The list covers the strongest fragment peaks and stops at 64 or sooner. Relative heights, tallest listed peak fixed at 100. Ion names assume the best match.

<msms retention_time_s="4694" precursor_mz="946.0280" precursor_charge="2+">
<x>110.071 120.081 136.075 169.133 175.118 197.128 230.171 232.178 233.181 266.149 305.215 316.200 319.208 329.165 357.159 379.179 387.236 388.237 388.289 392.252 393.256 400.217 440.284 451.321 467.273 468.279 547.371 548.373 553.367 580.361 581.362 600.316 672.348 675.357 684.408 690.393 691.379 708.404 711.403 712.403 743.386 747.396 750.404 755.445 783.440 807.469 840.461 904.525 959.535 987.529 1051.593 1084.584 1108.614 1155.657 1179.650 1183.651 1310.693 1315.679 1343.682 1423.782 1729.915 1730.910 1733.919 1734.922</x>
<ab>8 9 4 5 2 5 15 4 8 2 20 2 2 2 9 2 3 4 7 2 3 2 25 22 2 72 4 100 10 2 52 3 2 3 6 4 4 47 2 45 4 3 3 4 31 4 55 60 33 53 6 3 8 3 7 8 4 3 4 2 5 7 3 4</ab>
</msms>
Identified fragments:
- y1, 451.321
- y2, 548.373
- y3, 708.404
- y4, 807.469
- y5, 904.525
- y6, 1051.593
- y7, 1108.614
- y8, 1179.650
- y9, 1310.693
- y10, 1423.782
- b1, 468.279
- b2, 581.362
- b3, 712.403
- b4, 783.440
- b5, 840.461
- b6, 987.529
- b7, 1084.584
- b8, 1183.651
- b9, 1343.682
- y3-H2O, 690.393
- y3-NH3, 691.379
- a1, 440.284
- a2, 553.367
- a3, 684.408
- a4, 755.445
- a6, 959.535
- a8, 1155.657
- a9, 1315.679
- PV-CO internal, 169.133
- PV internal, 197.128
- PVC[Carbamidomethyl] internal, 357.159
- imm(F), 120.081
- imm(Y), 136.075
- tag ion, 305.215
Assignment: [TMTpro]-YIMAGFPVC[Carbamidomethyl]PK[TMTpro] - confident, 99%
Elemental formula: C76[13C]14H141N15[15N]4O20S2
Mass error: +1.1 ppm
Matched intensity: 86%
Cleavages seen: 10 of 10
Species: Homo sapiens
Stretches of unproven order: none

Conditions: Species: Homo sapiens. Recorded for this sample: material: cells. For digestion, trypsin was used. MS2 fragmentation method: HCD.